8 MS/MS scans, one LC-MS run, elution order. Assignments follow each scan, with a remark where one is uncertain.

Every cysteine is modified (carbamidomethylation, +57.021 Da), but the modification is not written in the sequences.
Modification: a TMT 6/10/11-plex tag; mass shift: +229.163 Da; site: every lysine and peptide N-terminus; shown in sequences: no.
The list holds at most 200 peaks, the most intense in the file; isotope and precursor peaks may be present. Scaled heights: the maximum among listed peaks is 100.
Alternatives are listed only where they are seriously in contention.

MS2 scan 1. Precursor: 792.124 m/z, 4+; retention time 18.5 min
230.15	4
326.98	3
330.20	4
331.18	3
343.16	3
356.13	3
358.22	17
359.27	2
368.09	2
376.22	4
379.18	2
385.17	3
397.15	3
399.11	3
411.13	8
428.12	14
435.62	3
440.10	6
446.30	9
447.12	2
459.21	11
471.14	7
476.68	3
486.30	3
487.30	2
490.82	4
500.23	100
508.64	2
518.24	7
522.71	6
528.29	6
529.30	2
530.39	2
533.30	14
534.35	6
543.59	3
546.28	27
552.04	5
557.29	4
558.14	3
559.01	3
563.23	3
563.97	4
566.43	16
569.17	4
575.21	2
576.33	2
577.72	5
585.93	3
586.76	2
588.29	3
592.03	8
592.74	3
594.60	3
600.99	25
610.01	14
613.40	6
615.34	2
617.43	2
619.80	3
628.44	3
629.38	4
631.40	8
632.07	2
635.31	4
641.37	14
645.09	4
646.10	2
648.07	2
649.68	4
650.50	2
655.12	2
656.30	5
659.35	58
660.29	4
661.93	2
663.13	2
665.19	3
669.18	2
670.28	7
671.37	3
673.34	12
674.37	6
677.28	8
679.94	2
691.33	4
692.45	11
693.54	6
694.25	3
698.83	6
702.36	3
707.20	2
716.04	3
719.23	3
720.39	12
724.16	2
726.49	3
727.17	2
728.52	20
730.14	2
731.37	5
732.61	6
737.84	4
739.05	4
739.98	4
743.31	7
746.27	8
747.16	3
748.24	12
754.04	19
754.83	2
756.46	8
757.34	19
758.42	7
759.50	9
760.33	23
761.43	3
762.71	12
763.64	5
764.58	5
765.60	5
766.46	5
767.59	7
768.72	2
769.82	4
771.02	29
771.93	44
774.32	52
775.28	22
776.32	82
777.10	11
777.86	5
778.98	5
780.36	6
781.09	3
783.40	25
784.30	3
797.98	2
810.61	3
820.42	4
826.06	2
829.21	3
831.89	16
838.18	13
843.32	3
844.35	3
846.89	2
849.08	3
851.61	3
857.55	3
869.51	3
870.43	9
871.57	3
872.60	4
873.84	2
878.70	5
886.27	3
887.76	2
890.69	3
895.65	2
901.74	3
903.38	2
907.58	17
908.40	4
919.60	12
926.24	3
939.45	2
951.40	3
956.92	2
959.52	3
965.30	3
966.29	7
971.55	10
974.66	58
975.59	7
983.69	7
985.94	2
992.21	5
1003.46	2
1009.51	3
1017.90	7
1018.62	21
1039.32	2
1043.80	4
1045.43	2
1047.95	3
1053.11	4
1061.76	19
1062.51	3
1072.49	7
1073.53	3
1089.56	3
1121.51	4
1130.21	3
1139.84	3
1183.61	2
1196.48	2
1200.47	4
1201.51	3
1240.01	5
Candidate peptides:
1. LSQN(deam)SM(ox)HSSPASSNYQQTTISHSPSSR, probability 0.75
2. LSQ(deam)NSM(ox)HSSPASSNYQQTTISHSPSSR, probability 0.25
Positional isomers that this scan does not fully resolve.
Taxon: Homo sapiens
Precursor neutral mass: 3164.467 Da
Interpreted peaks for the leading candidate:
ion	m/z
y4	446.30
y4 isotope	447.12
y5	533.30
y5 isotope	534.35
b8++	566.43
y11++ or b9-H2O++	600.99
b9++	610.01
y6	670.28
y6 isotope	671.37
b4	673.34
b4 isotope	674.37
y21+++	754.04
y7	757.34
y7 isotope	758.42
b5	760.33
b5 isotope	761.43
b13-H2O++	771.93
y23+++	831.89
b14++ or y15-H2O++	838.18
y8	870.43
y8 isotope	871.57
b6 or b23+++	907.58
b15++	919.60
y9	971.55
y18++	974.66
y20++	1061.76
y10	1072.49
y10 isotope	1073.53

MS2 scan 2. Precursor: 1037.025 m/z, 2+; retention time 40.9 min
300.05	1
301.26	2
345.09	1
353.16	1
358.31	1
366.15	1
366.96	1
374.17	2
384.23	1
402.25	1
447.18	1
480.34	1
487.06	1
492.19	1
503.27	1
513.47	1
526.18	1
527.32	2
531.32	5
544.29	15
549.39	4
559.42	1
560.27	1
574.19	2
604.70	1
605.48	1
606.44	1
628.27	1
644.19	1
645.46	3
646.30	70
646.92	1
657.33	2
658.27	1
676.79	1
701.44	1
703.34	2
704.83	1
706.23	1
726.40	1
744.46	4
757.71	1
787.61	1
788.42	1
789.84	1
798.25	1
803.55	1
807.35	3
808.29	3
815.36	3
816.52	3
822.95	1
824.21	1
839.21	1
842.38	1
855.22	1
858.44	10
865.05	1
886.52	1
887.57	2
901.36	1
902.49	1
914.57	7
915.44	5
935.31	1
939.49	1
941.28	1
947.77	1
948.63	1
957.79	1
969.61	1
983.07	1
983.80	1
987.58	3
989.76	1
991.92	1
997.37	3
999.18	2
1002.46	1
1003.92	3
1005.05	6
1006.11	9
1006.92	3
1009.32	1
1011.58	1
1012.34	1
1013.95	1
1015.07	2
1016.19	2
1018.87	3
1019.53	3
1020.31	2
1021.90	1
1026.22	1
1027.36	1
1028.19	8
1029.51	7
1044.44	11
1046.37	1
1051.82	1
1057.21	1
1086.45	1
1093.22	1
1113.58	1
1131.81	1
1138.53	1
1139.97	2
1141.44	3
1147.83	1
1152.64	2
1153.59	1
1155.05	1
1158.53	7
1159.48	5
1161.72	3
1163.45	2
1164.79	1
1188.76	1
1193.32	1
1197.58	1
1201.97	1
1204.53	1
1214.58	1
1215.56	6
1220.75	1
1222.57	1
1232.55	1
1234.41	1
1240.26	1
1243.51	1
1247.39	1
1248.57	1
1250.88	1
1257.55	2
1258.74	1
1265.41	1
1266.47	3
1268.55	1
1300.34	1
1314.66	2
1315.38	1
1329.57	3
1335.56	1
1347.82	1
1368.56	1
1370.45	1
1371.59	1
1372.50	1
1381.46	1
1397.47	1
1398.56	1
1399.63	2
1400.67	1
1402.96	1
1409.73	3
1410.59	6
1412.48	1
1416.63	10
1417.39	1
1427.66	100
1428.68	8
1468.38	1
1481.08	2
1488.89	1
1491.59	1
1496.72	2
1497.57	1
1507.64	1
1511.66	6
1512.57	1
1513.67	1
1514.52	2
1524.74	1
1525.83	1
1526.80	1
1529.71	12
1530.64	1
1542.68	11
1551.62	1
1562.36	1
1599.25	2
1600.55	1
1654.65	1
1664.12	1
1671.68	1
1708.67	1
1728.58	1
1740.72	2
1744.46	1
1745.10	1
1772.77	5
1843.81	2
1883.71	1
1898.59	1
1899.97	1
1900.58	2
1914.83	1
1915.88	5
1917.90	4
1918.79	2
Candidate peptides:
1. ATEN(deam)GLVNGENSIPNGTR, probability 0.98
Modified residues: deamidation on N4
Molecular formula: C82[13C]4H142N25[15N]O33
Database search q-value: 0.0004
Taxon: Homo sapiens
Precursor neutral mass: 2072.035 Da
Interpreted peaks:
ion	m/z
b3	531.32
y5	544.29
b4	646.30
y6	657.33
y6 isotope	658.27
y7	744.46
b6	816.52
y8	858.44
b7	915.44
y9	987.58
p-H2O++	1028.19
b8	1029.51
y10	1044.44
y11-NH3	1141.44
y11	1158.53
y11 isotope	1159.48
b10	1215.56
y12	1257.55
y12 isotope	1258.74
b11	1329.57
y14-H2O	1409.73
y14-NH3	1410.59
b12	1416.63
y14	1427.66
y14 isotope	1428.68
b13-H2O	1511.66
b13-H2O isotope	1512.57
b13	1529.71
b13 isotope	1530.64
y15	1542.68
y17	1772.77

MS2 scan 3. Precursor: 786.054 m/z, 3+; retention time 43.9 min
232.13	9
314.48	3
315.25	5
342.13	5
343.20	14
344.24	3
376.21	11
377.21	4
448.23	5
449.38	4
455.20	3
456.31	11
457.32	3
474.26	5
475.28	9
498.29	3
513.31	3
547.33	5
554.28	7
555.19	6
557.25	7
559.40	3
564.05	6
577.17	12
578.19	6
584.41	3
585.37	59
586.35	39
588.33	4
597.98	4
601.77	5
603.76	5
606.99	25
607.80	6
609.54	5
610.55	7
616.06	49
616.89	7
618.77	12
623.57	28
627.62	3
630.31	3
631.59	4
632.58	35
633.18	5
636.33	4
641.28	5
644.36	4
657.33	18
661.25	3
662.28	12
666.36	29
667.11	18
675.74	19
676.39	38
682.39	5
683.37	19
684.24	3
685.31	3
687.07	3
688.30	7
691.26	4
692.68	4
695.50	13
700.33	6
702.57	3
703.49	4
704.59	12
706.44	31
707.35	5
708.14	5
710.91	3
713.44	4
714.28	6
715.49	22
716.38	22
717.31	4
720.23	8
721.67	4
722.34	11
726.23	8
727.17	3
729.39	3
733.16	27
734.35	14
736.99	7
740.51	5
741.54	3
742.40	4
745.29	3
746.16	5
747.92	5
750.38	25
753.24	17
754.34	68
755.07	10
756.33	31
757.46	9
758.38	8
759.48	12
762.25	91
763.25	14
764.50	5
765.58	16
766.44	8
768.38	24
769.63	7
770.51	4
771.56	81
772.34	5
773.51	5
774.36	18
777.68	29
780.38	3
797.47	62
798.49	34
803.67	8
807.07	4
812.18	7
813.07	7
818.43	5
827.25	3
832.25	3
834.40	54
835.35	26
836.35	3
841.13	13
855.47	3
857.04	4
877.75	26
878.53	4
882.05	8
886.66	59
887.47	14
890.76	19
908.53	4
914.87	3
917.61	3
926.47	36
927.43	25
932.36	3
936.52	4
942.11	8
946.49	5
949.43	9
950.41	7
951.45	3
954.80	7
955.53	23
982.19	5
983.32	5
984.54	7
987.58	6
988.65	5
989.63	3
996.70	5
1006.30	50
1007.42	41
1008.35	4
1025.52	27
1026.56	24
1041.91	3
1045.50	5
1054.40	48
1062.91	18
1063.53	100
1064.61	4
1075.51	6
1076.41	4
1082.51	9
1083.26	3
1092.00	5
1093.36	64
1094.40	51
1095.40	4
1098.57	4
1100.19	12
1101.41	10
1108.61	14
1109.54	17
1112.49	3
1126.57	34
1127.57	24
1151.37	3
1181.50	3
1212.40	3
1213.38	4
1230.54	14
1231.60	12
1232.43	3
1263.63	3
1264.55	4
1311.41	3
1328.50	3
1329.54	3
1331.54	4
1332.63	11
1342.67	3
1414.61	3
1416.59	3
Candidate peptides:
1. IIEPN(deam)EVTHSGDTGVETDGR, probability 0.90
Modified residues: deamidation on N5
Molecular formula: C95[13C]4H159N26[15N]O39
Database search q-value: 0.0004
Taxon: Homo sapiens
Precursor neutral mass: 2355.140 Da
Interpreted peaks:
ion	m/z
y2	232.13
a1	315.25
b1	343.20
y4	448.23
b2	456.31
b2 isotope	457.32
y9++	475.28
y5	577.17
y5 isotope	578.19
b3	585.37
y12++	616.06
b9++	632.58
y13++	666.36
b10++	675.74
y6	676.39
b4	682.39
b11-H2O++	695.50
b11++	704.59
b12++	762.25
b5	797.47
b5 isotope	798.49
y8	834.40
y8 isotope	835.35
b14++	841.13
y17++	886.66
b15++	890.76
b6	926.47
b6 isotope	927.43
y9	949.43
y9 isotope	950.41
y10	1006.30
b7	1025.52
b18++	1062.91
b19-H2O++	1082.51
y11	1093.36
y11 isotope	1094.40
b8-H2O	1108.61
b8-NH3	1109.54
b8	1126.57
b8 isotope	1127.57
y12	1230.54
y12 isotope	1231.60
b9	1263.63
y13	1331.54
b10-H2O	1332.63

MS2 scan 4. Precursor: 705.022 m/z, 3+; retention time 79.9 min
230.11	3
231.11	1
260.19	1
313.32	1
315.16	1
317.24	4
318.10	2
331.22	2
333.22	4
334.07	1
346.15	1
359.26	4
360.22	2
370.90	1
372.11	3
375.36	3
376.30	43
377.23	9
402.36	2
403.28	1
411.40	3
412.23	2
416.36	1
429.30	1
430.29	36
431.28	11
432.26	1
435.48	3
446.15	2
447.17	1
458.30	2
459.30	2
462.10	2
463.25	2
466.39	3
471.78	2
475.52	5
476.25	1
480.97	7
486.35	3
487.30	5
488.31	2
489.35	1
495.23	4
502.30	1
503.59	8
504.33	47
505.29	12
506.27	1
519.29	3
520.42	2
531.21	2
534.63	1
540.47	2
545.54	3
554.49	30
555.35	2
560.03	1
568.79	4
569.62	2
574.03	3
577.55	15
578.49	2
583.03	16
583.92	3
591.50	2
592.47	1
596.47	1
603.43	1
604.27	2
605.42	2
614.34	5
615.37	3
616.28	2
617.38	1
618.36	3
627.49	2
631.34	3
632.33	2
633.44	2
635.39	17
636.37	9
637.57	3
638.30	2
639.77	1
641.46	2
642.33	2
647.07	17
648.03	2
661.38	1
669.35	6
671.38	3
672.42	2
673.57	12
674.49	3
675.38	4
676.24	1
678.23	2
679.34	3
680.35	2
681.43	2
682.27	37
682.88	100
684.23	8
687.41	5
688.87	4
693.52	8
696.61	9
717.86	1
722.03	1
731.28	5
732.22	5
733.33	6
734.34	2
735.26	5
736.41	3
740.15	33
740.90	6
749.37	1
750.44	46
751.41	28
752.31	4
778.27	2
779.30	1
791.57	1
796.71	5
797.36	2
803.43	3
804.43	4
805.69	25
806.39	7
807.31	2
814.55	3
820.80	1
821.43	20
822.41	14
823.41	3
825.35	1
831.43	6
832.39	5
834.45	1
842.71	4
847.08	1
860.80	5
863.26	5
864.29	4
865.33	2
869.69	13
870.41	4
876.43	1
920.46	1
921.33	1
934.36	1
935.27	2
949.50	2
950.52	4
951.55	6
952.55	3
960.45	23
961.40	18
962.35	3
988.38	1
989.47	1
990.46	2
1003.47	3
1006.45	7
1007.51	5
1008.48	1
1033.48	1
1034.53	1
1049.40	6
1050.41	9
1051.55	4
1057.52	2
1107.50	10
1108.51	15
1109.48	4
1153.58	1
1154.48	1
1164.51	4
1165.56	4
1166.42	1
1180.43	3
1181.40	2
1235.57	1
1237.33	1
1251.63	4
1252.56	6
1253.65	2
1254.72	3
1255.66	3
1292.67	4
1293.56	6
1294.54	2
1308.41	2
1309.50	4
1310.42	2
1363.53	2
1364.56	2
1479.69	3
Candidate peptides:
1. SLPSGCEFGQADMQK, probability 0.99
Modified residues: only the fixed ones
Molecular formula: C84[13C]8H147N21[15N]2O29S2
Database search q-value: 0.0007
Taxon: Homo sapiens
Precursor neutral mass: 2112.044 Da
Interpreted peaks:
ion	m/z
b1	317.24
y1-NH3	359.26
y1	376.30
y1 isotope	377.23
b2	430.29
b2 isotope	431.28
y2-H2O	486.35
y2-NH3	487.30
y2-NH3 isotope	488.31
y2	504.33
y2 isotope	505.29
b8++	554.49
y8++	577.55
b9++	583.03
b4	614.34
b4 isotope	615.37
y3-NH3	618.36
y3	635.39
y3 isotope	636.37
b10++	647.07
b5	671.38
b11-H2O++	673.57
b11++	682.27
y4-NH3	733.33
y4-NH3 isotope	734.34
b12++	740.15
y4	750.44
y4 isotope	751.41
y5-NH3	804.43
b13++	805.69
y5	821.43
b6	831.43
b14++	869.69
y6	949.50
b7	960.45
y7	1006.45
y7 isotope	1007.51
b8	1107.50
b9	1164.51
b10	1292.67

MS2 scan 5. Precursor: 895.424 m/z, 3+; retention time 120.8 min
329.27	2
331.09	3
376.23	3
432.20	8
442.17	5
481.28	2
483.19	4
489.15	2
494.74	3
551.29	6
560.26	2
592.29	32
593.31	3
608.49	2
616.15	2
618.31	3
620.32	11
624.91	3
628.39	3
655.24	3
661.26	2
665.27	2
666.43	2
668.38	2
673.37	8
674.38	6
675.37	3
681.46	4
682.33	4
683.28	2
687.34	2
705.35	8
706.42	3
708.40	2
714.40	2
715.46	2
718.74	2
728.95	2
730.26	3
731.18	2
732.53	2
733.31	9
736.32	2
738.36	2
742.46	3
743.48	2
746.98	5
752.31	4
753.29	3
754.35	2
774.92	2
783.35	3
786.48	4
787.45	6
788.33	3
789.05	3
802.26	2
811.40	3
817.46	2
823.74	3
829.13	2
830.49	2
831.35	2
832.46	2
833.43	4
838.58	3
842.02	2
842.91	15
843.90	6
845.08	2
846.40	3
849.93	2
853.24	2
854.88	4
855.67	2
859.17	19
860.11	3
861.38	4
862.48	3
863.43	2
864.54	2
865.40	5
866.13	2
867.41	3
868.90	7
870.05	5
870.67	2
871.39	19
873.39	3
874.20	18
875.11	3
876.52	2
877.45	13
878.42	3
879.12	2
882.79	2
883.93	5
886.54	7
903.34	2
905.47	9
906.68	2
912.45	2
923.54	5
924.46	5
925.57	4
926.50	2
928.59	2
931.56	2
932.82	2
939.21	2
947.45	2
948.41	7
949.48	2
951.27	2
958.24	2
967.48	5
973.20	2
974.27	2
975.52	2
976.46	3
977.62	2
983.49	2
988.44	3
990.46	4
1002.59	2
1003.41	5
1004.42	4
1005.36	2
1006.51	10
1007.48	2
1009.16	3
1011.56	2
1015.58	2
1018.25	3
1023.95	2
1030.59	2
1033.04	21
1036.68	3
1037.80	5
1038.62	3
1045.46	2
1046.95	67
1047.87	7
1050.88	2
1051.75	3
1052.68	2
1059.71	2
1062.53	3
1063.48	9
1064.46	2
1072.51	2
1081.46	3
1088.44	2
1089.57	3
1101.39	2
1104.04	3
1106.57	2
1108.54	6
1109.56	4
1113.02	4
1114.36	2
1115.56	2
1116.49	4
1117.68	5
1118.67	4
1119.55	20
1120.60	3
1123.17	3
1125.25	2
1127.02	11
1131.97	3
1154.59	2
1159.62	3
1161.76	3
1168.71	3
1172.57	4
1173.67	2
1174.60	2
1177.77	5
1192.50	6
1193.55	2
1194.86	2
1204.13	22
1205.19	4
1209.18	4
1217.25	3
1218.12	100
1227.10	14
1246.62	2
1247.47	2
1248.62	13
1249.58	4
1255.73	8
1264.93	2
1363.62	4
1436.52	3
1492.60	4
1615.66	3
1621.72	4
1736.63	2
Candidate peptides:
1. VLGENYTLEDEEDS(fo)QICTVGR, probability 0.80
2. VLGENYTLEDEEDSQICT(fo)VGR, probability 0.05
3. another sequence or form, probability 0.15
Positional isomers that this scan does not fully resolve.
Taxon: Homo sapiens
Precursor neutral mass: 2683.250 Da
Interpreted peaks for the leading candidate:
ion	m/z
y3	331.09
y4	432.20
y5	592.29
y5 isotope	593.31
b4	628.39
b10-H2O++	673.37
y6	705.35
y6 isotope	706.42
y12++	718.74
b5	742.46
b5 isotope	743.48
y7	833.43
a6	877.45
b6	905.47
y8	948.41
y8 isotope	949.48
b7	1006.51
b7 isotope	1007.48
y9-H2O	1045.46
b16++	1046.95
y9	1063.48
y9 isotope	1064.46
b8	1119.55
b8 isotope	1120.60
b17++	1127.02
y10	1192.50
y10 isotope	1193.55
b19-H2O++	1218.12
b19++	1227.10
b9	1248.62
b9 isotope	1249.58
b20++	1255.73
b10	1363.62
y12	1436.52
b12	1621.72

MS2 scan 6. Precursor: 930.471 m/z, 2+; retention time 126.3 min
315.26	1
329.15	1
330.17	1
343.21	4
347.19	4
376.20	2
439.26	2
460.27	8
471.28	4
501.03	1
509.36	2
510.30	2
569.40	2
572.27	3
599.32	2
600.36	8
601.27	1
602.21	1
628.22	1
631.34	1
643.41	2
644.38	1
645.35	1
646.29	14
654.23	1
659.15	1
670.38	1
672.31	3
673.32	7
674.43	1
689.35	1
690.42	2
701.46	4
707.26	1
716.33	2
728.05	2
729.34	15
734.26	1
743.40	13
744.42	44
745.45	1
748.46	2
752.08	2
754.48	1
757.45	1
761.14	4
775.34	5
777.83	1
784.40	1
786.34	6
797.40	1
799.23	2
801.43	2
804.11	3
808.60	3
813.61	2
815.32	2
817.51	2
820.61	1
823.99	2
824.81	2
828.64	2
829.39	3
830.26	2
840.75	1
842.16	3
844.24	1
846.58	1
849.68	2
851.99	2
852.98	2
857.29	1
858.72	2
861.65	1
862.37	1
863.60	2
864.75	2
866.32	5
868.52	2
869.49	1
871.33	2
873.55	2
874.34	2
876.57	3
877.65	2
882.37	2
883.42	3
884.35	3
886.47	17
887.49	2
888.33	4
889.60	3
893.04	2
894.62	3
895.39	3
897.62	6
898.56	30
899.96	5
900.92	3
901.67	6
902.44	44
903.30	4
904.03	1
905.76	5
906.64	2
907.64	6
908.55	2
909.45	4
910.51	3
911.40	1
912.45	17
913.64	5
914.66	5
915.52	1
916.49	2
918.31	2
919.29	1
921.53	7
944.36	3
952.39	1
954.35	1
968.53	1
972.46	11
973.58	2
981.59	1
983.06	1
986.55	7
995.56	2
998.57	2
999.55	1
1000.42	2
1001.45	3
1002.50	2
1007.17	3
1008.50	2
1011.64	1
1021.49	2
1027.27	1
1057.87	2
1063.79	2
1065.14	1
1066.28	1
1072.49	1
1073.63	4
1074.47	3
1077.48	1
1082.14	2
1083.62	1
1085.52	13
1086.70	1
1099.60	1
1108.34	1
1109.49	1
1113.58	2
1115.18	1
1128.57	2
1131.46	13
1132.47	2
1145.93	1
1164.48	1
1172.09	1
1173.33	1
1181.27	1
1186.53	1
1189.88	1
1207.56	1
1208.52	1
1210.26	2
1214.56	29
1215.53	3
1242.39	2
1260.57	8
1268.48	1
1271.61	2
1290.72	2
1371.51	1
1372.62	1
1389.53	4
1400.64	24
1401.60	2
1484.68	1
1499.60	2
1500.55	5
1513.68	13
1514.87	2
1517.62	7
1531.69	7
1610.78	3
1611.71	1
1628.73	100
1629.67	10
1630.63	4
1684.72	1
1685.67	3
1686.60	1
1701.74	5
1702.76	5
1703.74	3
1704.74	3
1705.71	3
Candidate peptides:
1. LQEEGWLEGELN(deam)GR, probability 0.99
Modified residues: deamidation on N12
Molecular formula: C78[13C]4H127N20[15N]O28
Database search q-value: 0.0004
Taxon: Homo sapiens
Precursor neutral mass: 1858.927 Da
Interpreted peaks:
ion	m/z
b1	343.21
y3	347.19
y4	460.27
b2	471.28
b3	600.36
b3 isotope	601.27
y6	646.29
b4	729.34
y7	775.34
b5	786.34
y8-NH3	871.33
y8	888.33
p-H2O++	921.53
a6	944.36
b6	972.46
b6 isotope	973.58
b7	1085.52
b7 isotope	1086.70
y10	1131.46
y10 isotope	1132.47
b8	1214.56
b8 isotope	1215.53
y11	1260.57
b9	1271.61
y12	1389.53
b10	1400.64
b10 isotope	1401.60
y13-H2O	1499.60
y13-NH3	1500.55
b11	1513.68
b11 isotope	1514.87
y13	1517.62
b12-H2O	1610.78
b12	1628.73
b12 isotope	1629.67
b13	1685.67
b13 isotope	1686.60

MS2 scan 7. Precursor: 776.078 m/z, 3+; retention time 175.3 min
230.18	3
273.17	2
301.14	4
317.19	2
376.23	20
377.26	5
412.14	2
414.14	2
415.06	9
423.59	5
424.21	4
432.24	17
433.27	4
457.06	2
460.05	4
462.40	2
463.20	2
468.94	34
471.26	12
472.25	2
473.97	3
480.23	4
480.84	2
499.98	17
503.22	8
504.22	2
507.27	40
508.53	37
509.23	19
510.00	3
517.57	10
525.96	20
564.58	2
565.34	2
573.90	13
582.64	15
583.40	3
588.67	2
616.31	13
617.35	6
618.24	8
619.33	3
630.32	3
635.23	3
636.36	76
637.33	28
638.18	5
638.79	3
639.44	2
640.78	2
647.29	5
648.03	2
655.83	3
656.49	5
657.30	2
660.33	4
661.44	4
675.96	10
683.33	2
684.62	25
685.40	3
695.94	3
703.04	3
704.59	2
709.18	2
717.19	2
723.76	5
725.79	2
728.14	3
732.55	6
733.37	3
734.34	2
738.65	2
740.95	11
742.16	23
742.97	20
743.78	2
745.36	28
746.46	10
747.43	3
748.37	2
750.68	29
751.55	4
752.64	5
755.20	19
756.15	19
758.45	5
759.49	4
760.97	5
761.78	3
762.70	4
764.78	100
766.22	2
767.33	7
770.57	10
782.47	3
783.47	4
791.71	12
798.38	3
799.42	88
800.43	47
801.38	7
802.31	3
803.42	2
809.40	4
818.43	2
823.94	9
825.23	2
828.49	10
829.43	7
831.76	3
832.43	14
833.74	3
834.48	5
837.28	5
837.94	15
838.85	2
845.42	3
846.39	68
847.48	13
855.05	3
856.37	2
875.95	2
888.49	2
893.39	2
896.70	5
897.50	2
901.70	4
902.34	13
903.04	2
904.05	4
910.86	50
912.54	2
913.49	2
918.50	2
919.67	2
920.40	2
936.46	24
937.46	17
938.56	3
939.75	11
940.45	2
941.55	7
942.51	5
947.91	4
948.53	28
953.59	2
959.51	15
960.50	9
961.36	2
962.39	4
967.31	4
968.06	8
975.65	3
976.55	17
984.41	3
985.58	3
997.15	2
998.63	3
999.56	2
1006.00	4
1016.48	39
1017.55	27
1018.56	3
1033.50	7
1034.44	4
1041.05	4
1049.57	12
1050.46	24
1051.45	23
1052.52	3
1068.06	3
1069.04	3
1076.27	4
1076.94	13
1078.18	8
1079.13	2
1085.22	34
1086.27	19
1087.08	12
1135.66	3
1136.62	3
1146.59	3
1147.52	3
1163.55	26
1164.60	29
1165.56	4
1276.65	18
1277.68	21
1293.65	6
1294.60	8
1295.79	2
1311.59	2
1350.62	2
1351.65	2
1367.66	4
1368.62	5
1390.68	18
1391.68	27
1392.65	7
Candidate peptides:
1. SDALETLGFLNHYQ(deam)MK, probability 0.99
Modified residues: deamidation on Q14
Molecular formula: C99[13C]8H166N22[15N]2O31S
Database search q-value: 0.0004
Taxon: Homo sapiens
Precursor neutral mass: 2325.212 Da
Interpreted peaks:
ion	m/z
b1	317.19
y1	376.23
y1 isotope	377.26
b2	432.24
b2 isotope	433.27
y5++	468.94
b3	503.22
b3 isotope	504.22
y2	507.27
b8++	508.53
y6++	525.96
b4	616.31
b4 isotope	617.35
y3	636.36
y3 isotope	637.33
y8++	655.83
y9++	684.62
y10++	740.95
b5	745.36
b5 isotope	746.46
b12++	764.78
y11++	791.71
y4	799.42
y4 isotope	800.43
b6	846.39
b6 isotope	847.48
b14++	910.86
y5	936.46
y5 isotope	937.46
b7	959.51
b7 isotope	960.50
b8	1016.48
b8 isotope	1017.55
y6	1050.46
y7 or b9	1163.55
b10	1276.65
y9	1367.66
b11	1390.68

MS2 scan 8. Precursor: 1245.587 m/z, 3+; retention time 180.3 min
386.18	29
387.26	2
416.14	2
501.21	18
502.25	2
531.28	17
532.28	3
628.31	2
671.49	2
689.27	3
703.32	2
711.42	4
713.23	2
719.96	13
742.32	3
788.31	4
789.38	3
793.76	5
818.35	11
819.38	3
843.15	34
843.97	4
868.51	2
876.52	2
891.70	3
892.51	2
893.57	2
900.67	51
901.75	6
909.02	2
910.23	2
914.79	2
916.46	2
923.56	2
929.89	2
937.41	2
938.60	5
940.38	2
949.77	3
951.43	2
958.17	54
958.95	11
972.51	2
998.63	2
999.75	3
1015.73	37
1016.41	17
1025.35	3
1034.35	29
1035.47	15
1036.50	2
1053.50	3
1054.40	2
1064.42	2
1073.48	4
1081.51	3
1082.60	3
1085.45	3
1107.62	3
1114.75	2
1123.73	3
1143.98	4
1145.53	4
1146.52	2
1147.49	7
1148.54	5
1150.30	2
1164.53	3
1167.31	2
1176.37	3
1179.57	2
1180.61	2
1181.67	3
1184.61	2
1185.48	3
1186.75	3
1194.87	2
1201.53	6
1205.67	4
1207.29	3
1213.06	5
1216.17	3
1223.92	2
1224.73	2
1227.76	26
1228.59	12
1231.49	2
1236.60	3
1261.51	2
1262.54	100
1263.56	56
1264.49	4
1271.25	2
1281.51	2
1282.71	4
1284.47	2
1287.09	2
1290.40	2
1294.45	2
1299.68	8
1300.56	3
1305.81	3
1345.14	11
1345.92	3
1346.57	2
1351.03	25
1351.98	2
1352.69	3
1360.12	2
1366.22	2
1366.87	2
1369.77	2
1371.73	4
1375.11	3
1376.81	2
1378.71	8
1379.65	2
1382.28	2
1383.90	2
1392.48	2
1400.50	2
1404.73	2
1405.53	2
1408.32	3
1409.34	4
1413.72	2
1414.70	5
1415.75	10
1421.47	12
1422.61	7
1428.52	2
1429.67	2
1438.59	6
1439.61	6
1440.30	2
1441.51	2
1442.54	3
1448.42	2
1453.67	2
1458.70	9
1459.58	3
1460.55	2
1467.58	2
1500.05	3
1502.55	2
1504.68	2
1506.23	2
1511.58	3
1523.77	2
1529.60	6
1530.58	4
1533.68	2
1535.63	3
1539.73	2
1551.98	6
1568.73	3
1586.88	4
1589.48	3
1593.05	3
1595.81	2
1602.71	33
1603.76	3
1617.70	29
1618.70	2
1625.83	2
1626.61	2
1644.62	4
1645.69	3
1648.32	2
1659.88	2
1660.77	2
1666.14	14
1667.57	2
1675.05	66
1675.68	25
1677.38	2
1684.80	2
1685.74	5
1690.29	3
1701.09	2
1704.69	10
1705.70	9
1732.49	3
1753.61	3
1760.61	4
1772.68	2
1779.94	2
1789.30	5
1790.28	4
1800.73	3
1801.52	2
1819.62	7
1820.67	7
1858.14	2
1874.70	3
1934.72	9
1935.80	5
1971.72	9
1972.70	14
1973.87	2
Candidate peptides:
1. SVDTGETDIDPVMDDDDVFPPYVLRPDDGGPR as its M+1 isotope, probability 0.99
Modified residues: only the fixed ones
Molecular formula: C158[13C]4H246N39[15N]O59S
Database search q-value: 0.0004
Taxon: Homo sapiens
Precursor neutral mass: 3733.739 Da (M+1 peak)
Interpreted peaks:
ion	m/z
y4	386.18
y4 isotope	387.26
y5	501.21
y5 isotope	502.25
b3	531.28
b3 isotope	532.28
b5	689.27
y7	713.23
y13++	719.96
b6	818.35
b6 isotope	819.38
y15++	843.15
y16++	900.67
y17++	958.17
y18++	1015.73
b8-H2O or b17-H2O++	1016.41
b8	1034.35
b8 isotope	1035.47
y10	1081.51
b9	1147.49
y22-H2O++	1227.76
b10	1262.54
b10 isotope	1263.56
y24++	1351.03
b12	1458.70
b12 isotope	1459.58
y14-NH3	1568.73
y29++	1602.71
b27++	1617.70
b28-H2O++ or b28-NH3++	1666.14
b28++	1675.05
y15	1684.80
b14	1704.69
b14 isotope	1705.70
b16	1934.72
b16 isotope	1935.80

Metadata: Species of origin: Homo sapiens. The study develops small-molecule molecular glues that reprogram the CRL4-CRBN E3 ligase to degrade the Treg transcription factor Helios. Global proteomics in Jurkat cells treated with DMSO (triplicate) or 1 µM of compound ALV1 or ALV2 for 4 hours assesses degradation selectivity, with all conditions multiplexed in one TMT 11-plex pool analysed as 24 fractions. Sample conditions: run type: fraction series; strain: Jurkat; material: cells; health: T-cell acute lymphoblastic leukemia cell line; time: 4 hours; tmt channels: vehicle (DMSO) x3, ALV1 1 µM, ALV2 1 µM; fraction: 6. Enzymatic digestion was performed using trypsin. Instrument and fragmentation method: Orbitrap Fusion Lumos, CID. MS2 resolution: low (0.5 m/z tolerance).